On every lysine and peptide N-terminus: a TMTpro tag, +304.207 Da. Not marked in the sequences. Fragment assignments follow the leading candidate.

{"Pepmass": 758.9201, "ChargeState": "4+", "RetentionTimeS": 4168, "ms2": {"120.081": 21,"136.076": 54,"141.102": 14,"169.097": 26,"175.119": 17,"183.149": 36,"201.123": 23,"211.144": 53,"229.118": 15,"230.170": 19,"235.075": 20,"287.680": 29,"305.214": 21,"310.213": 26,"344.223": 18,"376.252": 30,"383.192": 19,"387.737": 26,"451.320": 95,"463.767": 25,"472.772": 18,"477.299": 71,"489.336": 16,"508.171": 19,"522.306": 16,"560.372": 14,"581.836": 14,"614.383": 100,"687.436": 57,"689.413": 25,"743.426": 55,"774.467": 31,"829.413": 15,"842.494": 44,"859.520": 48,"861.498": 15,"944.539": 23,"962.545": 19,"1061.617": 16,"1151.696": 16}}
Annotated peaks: y_1 at 451.32, y_2 at 614.38, y_3 at 743.43, y_4 at 842.49, y_7 at 1151.70, b_1 at 376.25, b_2 at 477.30, b_4 at 687.44, b_5 at 774.47, b_6 at 861.50, b_7 at 962.55, b_8 at 1061.62, b_7-H2O at 944.54, internal PL-CO at 183.15, internal LS at 201.12, internal PL at 211.14, internal VE at 229.12, internal SM[Oxidation] at 235.08, internal VPL at 310.21, internal ADVP at 383.19, imm Y at 136.08, tag ion at 305.21
Proposed sequence: ATPLSSTVTLSM[Oxidation]SADVPLVVEYK [very strong]
Modified residues: oxidation on M12
Precursor error: -4.5 ppm
Cleavages seen: 12 of 22
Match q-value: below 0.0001
Precursor neutral mass: 3031.651 Da
Residues the ladder does not order: P3-L4, T9-V16, P17-V19

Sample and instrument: The origin of the sample is Homo sapiens. enzyme=trypsin. MS/MS on Orbitrap Exploris 480, fragmentation by HCD.